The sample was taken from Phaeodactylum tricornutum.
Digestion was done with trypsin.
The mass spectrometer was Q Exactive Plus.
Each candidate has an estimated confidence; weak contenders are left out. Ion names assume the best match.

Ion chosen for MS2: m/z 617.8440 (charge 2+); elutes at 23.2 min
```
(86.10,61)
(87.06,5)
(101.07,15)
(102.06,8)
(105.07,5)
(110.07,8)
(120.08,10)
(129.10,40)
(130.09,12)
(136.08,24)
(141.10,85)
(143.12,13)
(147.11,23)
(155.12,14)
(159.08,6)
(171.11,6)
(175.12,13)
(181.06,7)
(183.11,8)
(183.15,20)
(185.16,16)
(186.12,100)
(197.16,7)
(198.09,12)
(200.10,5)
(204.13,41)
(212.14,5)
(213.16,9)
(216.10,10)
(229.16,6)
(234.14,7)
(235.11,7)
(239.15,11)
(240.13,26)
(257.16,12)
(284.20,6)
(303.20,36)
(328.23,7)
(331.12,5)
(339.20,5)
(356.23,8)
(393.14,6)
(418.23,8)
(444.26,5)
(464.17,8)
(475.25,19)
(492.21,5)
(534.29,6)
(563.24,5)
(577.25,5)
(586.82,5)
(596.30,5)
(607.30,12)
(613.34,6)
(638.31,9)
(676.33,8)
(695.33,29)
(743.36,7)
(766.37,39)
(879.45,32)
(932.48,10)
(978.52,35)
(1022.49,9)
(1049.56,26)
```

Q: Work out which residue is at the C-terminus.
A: Lysine (K)

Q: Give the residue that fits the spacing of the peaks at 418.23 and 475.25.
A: The gap comes to 57.02. The residue that fits is glycine (G), residue mass 57.02.

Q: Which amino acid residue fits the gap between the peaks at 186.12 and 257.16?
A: A gap of 71.04 fits alanine (A), residue mass 71.04.

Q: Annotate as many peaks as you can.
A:
y1	147.11
y2	204.13
y3	303.20
y4	418.23
y5	475.25
y6	638.31
y7	695.33
y8	766.37
y9	879.45
y10	978.52
y11	1049.56
b1	186.12
b2	257.16
b3	356.23
b9	932.48
y1-H2O	129.10
y1-NH3	130.09
b2-H2O	239.15
b2-NH3	240.13
b3-NH3	339.20
a2	229.16
a3	328.23
AV-CO internal	143.12
AV internal	171.11
VI-CO internal	185.16
VI internal	213.16
AVI internal	284.20
GYGD internal	393.14
imm. L/I	86.10
imm. Y	136.08

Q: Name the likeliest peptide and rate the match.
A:
#1 [Carbamidomethyl]-KAVIAGYGDVGK	85%

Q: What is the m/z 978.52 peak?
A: You are looking at y10 at m/z 978.52, which corresponds to the last 10 residues (VIAGYGDVGK), charge 1+.